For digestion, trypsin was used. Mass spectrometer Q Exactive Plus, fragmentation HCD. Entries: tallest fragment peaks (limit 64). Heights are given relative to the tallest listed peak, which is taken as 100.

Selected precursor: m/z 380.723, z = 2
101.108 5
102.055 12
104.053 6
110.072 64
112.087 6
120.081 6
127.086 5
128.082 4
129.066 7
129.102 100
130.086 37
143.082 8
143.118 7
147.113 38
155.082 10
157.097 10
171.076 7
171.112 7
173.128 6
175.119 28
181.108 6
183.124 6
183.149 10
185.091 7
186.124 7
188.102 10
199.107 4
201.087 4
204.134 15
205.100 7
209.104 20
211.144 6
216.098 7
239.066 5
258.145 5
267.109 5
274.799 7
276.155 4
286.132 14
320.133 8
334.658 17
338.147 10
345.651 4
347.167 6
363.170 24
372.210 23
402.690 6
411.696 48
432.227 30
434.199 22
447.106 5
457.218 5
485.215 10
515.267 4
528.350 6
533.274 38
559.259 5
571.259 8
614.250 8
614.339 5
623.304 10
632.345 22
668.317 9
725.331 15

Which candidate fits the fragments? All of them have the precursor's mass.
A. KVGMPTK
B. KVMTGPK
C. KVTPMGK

Answer: C
Matching b and y ions: 4 for A, 4 for B and 6 for C.

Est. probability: 99%
Explained peaks: {"101.108": "a1", "104.053": "imm(M)", "129.102": "y1-H2O", "130.086": "y1-NH3", "147.113": "y1", "186.124": "y2-H2O", "204.134": "y2", "211.144": "b2-NH3", "372.210": "precursor-NH3++", "432.227": "y4", "515.267": "y5-H2O", "533.274": "y5", "614.339": "b6", "632.345": "y6"}